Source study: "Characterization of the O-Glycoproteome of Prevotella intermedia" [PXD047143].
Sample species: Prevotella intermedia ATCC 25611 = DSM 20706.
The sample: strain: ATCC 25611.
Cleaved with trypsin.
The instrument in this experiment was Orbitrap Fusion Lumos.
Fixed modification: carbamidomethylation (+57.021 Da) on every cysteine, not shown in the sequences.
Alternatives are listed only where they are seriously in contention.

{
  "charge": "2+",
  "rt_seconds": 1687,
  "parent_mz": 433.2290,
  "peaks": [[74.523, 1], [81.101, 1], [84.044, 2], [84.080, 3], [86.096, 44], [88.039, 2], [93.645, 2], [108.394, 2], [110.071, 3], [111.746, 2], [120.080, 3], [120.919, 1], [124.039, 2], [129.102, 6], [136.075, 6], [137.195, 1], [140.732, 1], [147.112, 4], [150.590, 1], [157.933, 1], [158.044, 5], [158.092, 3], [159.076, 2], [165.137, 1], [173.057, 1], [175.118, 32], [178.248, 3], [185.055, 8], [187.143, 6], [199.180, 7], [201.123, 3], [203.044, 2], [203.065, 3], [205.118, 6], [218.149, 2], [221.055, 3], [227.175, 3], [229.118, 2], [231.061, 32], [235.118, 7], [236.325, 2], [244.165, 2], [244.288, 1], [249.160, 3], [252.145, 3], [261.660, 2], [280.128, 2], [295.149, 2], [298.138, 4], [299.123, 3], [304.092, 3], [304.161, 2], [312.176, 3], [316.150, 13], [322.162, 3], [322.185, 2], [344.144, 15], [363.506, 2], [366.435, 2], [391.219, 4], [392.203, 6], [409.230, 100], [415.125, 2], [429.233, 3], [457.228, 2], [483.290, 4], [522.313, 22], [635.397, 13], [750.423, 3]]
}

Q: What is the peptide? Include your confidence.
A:
1. N(deam)DLLPHR 99%

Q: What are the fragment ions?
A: 409.230 -> y3, 86.096 -> imm L/I, 175.118 -> y1, 231.061 -> b2, 522.313 -> y4, 344.144 -> b3, 635.397 -> y5, 316.150 -> a3, 199.180 -> internal LL-CO, 235.118 -> internal PH, 392.203 -> y3-NH3, 391.219 -> y3-H2O, 312.176 -> y2, 203.065 -> a2, 110.071 -> imm H, 750.423 -> y6, 158.092 -> y1-NH3, 227.175 -> internal LL, 429.233 -> a4, 201.123 -> internal DL-CO, 229.118 -> internal DL, 261.660 -> y4^2, 295.149 -> y2-NH3, 457.228 -> b4, 88.039 -> a1

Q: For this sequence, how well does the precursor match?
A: Theoretical m/z = 433.2300, thus error = -2.2 ppm.